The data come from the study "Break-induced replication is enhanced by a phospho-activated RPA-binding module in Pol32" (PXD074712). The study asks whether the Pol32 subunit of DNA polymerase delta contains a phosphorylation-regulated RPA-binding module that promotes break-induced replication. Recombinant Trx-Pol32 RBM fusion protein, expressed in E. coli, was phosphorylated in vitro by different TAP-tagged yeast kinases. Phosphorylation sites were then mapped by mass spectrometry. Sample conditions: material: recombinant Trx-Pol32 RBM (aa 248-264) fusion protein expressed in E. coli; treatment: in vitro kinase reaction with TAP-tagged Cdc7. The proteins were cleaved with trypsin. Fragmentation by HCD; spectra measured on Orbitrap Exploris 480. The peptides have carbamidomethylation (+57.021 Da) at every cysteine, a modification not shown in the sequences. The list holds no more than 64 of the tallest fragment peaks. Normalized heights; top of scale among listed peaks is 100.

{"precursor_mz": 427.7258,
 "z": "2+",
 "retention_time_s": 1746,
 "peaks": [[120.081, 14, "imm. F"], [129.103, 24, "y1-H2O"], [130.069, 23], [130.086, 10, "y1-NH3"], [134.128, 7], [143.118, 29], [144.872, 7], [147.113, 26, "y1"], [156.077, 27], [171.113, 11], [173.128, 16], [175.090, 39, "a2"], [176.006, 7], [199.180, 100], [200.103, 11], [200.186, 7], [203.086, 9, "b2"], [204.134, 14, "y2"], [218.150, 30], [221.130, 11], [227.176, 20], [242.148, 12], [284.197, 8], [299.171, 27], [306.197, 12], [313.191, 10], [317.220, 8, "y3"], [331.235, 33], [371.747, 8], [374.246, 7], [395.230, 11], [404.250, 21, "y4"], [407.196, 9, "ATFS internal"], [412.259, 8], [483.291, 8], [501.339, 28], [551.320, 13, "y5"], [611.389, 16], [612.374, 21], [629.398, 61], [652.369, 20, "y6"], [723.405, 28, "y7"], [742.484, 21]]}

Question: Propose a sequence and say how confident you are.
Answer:
1) MATFSLGK, firm, 99%
Likely co-fragmented peptide: LLQAVLAK (2+), giving y2 (218.150), b2 (227.176), y3 (331.235), y5 (501.339), y6 (629.398), y7 (742.484)